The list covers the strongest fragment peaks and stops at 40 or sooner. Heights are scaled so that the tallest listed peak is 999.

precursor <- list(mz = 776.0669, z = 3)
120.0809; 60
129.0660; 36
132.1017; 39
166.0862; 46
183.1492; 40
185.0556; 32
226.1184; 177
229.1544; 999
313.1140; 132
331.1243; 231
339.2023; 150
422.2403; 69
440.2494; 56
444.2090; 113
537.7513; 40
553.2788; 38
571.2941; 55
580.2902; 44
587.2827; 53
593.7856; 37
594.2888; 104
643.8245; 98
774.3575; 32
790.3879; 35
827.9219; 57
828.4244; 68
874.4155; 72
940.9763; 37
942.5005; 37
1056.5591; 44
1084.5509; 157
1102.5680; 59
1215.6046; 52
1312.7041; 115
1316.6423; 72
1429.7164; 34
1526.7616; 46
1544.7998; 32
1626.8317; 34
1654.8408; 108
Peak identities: 132.1017 = y1, 229.1544 = y2, 1102.5680 = y10, 1312.7041 = y12, 1544.7998 = y14, 331.1243 = b3, 444.2090 = b4, 339.2023 = y3-H2O, 1084.5509 = y10-H2O, 1526.7616 = y14-H2O, 185.0556 = b2-H2O, 313.1140 = b3-H2O, 226.1184 = internal PQ, 440.2494 = internal PQLT, 571.2941 = internal PQLTM
Proposed peptide: DSQLPQLTMPLPRYGSGQQPL
Certainty: 0.90
Lower-ranked matches: none
Calculated monoisotopic mass: 2325.1787 Da; Precursor error: +0.1 ppm; Backbone bonds with an ion: 7 of 20; From protein: Protein PRRC2B (PRRC2B, Q5JSZ5); Residues: 2070-2090; Precursor neutral mass: 2325.179 Da; Residues the ladder does not order: D1-Q3, P5-L7, T8-M9, P10-L11, P12-Q19

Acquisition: This sample is of Homo sapiens origin. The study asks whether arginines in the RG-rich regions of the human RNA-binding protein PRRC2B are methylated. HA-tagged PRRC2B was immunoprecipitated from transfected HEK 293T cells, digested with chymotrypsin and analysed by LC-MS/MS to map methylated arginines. The sample: strain: HEK 293T; extract: chymotrypsin digest. The proteins underwent chymotrypsin digestion. Recorded with HCD fragmentation (instrument: Q Exactive).